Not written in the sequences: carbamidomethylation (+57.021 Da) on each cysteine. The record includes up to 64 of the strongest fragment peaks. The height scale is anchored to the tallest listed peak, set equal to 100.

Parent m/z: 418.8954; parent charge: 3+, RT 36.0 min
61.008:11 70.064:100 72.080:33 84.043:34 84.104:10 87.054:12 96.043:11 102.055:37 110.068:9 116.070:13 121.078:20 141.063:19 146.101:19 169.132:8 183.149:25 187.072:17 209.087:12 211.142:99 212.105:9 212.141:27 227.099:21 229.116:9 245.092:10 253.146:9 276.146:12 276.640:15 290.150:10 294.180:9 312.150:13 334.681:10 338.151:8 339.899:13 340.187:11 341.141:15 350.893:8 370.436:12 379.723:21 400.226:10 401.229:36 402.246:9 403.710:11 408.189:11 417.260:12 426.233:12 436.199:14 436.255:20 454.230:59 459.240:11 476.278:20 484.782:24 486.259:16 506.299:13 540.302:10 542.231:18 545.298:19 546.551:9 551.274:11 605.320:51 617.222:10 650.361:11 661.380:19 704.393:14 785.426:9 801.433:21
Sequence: GGEPIPVEKTGK[Carbamyl] 0.85
Modifications: carbamylation on K12; Molecular formula: C54H91N15O19; Theoretical neutral mass: 1253.6616 Da; Intensity explained: 40%; Bond coverage: 6 of 11
Fragment assignments: Imm-P (70.064), Imm-V (72.080), Imm-E-H2O (84.043), a2 (87.054), Imm-E (102.055), int. EPI (340.187), b4 (341.141), y7 2+ (401.229), a5 (426.233), b5 (454.230), y4 (476.278), y9 2+ (506.299), b6 (551.274), y5 (605.320), b7 (650.361), y6 (704.393), y7 (801.433)

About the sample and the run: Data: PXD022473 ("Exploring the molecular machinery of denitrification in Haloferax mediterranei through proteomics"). Sample organism: Haloferax mediterranei ATCC 33500. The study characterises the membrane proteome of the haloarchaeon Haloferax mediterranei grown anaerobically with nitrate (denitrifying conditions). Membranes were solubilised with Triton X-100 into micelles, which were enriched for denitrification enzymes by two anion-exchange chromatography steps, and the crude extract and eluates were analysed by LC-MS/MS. Conditions of this sample: strain: R-4 (ATCC 33500); material: membrane fraction (detergent micelles); genotype: wild type; treatment: anaerobic with 50 mM nitrate (denitrifying); time: 6 days anaerobic incubation; medium: 20% salt water with 0.5% yeast extract; extract: Triton X-100 solubilised membrane proteins; method: reversed-phase peptide LC, positive ESI QTOF, Auto MS/MS. Proteins were subjected to digestion with trypsin. Note that fragmentation was by CID.